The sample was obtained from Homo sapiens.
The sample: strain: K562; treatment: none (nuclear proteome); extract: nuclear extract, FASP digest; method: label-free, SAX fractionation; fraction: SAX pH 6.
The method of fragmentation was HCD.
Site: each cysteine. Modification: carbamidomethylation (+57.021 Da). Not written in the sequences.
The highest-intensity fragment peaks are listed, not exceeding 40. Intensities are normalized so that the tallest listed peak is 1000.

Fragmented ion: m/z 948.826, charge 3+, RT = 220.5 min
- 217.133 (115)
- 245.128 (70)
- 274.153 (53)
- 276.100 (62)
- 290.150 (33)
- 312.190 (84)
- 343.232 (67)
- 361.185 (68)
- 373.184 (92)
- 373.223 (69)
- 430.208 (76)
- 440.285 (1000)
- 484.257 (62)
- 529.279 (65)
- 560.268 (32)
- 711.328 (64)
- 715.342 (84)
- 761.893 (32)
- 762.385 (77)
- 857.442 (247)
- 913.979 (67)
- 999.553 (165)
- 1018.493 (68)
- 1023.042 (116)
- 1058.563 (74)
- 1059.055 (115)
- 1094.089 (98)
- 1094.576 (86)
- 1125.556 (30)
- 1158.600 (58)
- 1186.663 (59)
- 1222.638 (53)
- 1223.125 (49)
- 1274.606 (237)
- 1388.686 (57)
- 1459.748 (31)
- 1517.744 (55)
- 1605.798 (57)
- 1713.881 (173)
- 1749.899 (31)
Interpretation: VGPFQEAAFALPVSGMDKPVFTDPPVK, strong
Modified residues: none | Calculated mass: 2843.4568 Da | Protein: Peptidyl-prolyl cis-trans isomerase NIMA-interacting 4 (PIN4, Q9Y237) | Protein positions: 91-117 | Precursor neutral mass: 2843.456 Da | Residues the ladder does not order: V1-F4, F9-A10, P12-V13, S14-K18, P19-D23, P25-K27
Fragment annotation:
343.232	y3+
440.285	y4+
999.553	y9+
1517.744	y14+
1713.881	y16+
857.442	y16++
913.979	y17++
1023.042	y19++
1058.563	y20++
1094.089	y21++
1158.600	y22++
1222.638	y23++
529.279	b5+
1018.493	b10+
217.133	internal-PF-CO
245.128	internal-PF
276.100	internal-SGM
290.150	internal-AAF
361.185	internal-AAFA
373.184	internal-PFQ
430.208	internal-GPFQ
560.268	internal-PVFTD